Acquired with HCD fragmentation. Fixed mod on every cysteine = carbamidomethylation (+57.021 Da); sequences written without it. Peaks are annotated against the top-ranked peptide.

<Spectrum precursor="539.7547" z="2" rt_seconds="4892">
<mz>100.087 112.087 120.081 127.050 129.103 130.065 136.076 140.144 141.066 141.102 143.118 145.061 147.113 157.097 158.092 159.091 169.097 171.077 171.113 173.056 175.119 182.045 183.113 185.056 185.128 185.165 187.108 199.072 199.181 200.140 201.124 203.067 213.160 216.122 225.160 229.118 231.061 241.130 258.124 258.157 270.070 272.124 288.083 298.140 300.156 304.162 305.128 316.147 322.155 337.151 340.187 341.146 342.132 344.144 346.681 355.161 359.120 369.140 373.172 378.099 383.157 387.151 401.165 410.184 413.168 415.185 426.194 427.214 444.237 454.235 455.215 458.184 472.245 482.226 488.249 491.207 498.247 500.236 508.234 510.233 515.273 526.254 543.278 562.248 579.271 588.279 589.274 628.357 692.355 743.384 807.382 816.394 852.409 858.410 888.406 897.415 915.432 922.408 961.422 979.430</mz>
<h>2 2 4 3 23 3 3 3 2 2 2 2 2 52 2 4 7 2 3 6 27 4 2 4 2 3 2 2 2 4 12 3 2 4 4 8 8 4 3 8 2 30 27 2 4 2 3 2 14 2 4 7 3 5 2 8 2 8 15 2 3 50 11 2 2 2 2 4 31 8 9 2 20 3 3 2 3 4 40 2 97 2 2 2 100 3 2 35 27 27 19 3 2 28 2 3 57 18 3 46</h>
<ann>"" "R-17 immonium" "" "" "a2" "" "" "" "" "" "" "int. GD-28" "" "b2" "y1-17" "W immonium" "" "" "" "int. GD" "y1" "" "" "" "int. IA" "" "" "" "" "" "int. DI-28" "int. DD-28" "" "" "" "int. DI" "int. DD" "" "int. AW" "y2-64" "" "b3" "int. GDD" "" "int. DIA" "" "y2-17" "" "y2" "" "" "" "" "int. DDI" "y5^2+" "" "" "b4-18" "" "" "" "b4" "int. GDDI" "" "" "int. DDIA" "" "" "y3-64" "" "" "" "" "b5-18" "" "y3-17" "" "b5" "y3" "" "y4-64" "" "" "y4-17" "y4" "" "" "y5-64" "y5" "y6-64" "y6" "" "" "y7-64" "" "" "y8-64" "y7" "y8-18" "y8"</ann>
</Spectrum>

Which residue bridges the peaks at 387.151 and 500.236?
The difference is 113.085, which corresponds to leucine or isoleucine (L/I), residue mass 113.084.

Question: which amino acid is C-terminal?
Arginine (R).

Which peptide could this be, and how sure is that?
VGDDIAWM[Oxidation]R
Assignment confidence: 0.99
Other contenders: none close

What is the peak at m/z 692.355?
mz=692.355; ion=y5; description=the last 5 residues (IAWMR), charge 1+

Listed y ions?
y1, y2, y3, y4, y5, y6, y7 and y8.

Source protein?
Phosphoenolpyruvate carboxykinase [GTP], mitochondrial (PCK2, Q16822), residues 326 to 334.